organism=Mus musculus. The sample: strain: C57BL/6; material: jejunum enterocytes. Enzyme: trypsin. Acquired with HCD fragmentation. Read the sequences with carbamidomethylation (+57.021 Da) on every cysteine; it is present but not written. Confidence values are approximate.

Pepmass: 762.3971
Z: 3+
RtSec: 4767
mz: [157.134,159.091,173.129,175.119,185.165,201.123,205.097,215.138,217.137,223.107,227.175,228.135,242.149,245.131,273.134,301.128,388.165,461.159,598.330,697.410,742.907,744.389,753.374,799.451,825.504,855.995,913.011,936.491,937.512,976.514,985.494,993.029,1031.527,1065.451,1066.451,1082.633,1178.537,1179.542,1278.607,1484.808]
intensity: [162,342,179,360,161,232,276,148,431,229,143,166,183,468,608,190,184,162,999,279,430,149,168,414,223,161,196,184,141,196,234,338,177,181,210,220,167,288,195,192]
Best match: NWCNLITETAGSLKVPAPASR [near certain, 99%]
Formula: C99H161N29O31S
Theoretical neutral mass: 2284.1634 Da
Error: +2.7 ppm
Explained intensity: 59%
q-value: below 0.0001
Residues the ladder does not order: N1-W2, T7-A10, G11-L13, P16-S20
Marked peaks:
mz,ion
159.091,imm(W)
173.129,SL-CO internal
175.119,y1
201.123,SL internal
215.138,IT internal
227.175,LI internal
228.135,NL internal
273.134,a2
301.128,b2
388.165,CNL internal
461.159,b3
598.330,y6
697.410,y7
742.907,y15 2+
799.451,y16 2+
825.504,y8
855.995,y17 2+
913.011,y18 2+
993.029,y19 2+
1082.633,y11
1484.808,y15